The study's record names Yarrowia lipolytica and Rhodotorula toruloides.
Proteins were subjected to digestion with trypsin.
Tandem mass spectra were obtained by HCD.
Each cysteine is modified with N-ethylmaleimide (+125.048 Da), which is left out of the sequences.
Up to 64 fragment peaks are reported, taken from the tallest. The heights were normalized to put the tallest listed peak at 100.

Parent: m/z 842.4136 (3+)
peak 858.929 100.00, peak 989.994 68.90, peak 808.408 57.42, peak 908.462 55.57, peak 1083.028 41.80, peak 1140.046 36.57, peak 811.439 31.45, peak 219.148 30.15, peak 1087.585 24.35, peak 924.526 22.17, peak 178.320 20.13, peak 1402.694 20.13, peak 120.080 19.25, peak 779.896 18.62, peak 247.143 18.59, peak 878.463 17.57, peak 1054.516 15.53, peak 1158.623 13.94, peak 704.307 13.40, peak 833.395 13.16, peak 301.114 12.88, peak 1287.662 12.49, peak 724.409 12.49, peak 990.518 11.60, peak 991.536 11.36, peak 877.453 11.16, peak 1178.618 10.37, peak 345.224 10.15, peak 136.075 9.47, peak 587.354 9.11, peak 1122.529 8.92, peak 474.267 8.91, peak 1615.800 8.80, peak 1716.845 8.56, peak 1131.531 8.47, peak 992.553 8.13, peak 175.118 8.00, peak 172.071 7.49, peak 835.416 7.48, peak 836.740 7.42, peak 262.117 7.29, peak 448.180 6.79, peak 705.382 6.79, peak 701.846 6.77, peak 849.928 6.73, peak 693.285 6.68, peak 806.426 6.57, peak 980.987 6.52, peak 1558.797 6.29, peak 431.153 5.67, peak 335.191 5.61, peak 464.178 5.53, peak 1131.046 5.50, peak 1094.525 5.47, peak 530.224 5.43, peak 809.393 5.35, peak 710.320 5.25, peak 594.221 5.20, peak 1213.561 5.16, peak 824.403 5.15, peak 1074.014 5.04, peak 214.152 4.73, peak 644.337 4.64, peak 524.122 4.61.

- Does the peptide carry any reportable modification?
  No, there is none to report.

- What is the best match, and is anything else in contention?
  VFNGEYVTGGVDEAYLSHIEGLR
Chance of being right: 99%

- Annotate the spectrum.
  120.080  imm(F)
136.075  imm(Y)
172.071  int. NG
175.118  y(1)
219.148  a(2)
247.143  b(2)
262.117  int. FN
301.114  int. NGE
345.224  y(3)
448.180  int. FNGE
464.178  int. NGEY
474.267  y(4)
530.224  b(5)-NH3
587.354  y(5)
644.337  y(11)++
693.285  b(6)-NH3
701.846  y(12)++
710.320  b(6)
724.409  y(6)
779.896  y(14)++
808.408  y(15)++
809.393  y(22)+++
811.439  y(7)
836.740  p-NH3+++
849.928  y(16)-H2O++
858.929  y(16)++
908.462  y(17)++
924.526  y(8)
980.987  y(18)-H2O++
989.994  y(18)++
1054.516  y(19)++
1074.014  y(20)-H2O++
1083.028  y(20)++
1087.585  y(9)
1131.046  y(21)-H2O++
1131.531  y(21)-NH3++
1140.046  y(21)++
1158.623  y(10)
1287.662  y(11)
1402.694  y(12)
1558.797  y(14)
1615.800  y(15)
1716.845  y(16)